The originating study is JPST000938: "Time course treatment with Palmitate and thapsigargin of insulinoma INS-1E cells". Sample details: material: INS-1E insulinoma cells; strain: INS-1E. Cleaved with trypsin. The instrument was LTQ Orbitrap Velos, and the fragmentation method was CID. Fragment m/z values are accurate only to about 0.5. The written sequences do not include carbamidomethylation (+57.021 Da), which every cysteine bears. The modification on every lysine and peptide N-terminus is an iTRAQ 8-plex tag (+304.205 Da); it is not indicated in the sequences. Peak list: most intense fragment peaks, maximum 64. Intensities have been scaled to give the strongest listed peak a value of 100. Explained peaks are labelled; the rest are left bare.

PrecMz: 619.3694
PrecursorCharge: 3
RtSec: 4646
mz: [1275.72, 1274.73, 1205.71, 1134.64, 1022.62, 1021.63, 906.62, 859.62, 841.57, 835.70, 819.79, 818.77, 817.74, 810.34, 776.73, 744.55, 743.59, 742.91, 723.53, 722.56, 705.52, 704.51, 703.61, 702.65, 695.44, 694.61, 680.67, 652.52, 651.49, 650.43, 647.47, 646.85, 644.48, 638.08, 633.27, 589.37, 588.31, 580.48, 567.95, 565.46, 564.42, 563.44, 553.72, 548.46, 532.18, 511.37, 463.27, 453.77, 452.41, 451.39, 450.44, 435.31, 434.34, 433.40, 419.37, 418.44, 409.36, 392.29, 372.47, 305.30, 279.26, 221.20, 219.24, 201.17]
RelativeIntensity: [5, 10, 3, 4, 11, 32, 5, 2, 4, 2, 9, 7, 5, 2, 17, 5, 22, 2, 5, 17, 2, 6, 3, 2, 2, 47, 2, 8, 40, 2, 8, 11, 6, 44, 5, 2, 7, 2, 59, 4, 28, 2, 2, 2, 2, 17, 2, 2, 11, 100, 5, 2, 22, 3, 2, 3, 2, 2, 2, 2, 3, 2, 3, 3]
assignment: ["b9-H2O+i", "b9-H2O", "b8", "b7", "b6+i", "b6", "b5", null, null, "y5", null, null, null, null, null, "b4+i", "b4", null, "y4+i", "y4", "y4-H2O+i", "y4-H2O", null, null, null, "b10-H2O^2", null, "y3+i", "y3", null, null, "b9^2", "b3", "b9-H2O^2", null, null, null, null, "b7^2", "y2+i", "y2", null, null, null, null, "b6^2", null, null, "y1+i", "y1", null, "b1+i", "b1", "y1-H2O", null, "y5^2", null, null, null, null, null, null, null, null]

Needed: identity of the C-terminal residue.
K = lysine.

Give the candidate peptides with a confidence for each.
EPLVYDLASLK - 99%

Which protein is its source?
Ring finger protein 25 (Rnf25, A0ABK0LA20, Rattus norvegicus), residues 199 to 209.

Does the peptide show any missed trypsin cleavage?
Zero missed sites.